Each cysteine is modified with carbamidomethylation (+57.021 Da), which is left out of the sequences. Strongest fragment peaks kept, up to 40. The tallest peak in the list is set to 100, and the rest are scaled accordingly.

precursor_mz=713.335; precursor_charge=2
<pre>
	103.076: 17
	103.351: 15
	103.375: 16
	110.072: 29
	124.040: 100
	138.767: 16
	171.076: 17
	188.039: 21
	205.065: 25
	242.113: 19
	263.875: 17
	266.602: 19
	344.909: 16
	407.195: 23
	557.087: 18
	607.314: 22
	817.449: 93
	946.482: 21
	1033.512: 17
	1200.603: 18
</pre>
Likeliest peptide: GM(ox)TSSEPISIMEK
Estimated probability: 99%
Formula: C58H100N14O23S2; Calculated monoisotopic mass: 1424.6527 Da; Matched intensity: 41%; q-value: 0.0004; Species: Homo sapiens; Measured neutral mass: 1424.655 Da; Order not shown by the fragments: G1-M2, T3-S4, P7-I8, S9-I10, M11-K13
Peak assignments: [(205.065, "b2"), (242.113, "b3-CH4SO"), (407.195, "y3"), (607.314, "y5"), (817.449, "y7"), (946.482, "y8"), (1033.512, "y9")]

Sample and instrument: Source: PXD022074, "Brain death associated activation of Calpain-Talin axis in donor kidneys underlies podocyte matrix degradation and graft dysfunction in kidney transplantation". In terms of species, the sample is from Homo sapiens. Conditions of this sample: run type: fraction series; material: kidney cortex biopsy, pooled; fraction: gel slice 01. Enzyme used for proteolysis: trypsin. The measurements were made on Q Exactive HF.